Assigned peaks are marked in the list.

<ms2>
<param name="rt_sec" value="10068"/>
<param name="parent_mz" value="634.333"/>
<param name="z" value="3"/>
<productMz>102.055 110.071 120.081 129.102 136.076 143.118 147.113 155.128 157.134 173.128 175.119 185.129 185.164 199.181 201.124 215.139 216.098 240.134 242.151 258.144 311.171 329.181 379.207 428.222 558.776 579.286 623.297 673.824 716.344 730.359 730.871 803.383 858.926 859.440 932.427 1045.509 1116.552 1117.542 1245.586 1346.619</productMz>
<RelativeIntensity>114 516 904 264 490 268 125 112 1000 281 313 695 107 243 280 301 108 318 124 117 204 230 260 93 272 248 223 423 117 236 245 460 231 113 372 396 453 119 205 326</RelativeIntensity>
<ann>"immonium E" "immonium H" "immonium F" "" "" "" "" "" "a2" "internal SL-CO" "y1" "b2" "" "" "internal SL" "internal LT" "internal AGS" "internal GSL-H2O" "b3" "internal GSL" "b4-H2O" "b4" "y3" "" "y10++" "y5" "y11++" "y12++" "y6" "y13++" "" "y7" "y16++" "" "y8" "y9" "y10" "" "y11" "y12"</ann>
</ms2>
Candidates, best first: {"LAGSLLTQ(+0.98)ALESHAEGFR": "almost certain, 99%"}
PTMs: deamidation on Q8
Molecular formula: C83H133N23O28
From protein: Mannosyl-oligosaccharide glucosidase (MOGS, Q13724)
Organism: Homo sapiens
Observed mass: 1899.977 Da

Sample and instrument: Species: Homo sapiens. The sample: material: formalin-fixed paraffin-embedded tumor tissue; clinical group: diffuse large B-cell lymphoma; mixed: patient tumor and super-SILAC cell line standard; extract: tryptic peptides, strong anion exchange fractionation. Protease for the digest: trypsin. The fragmentation method was HCD.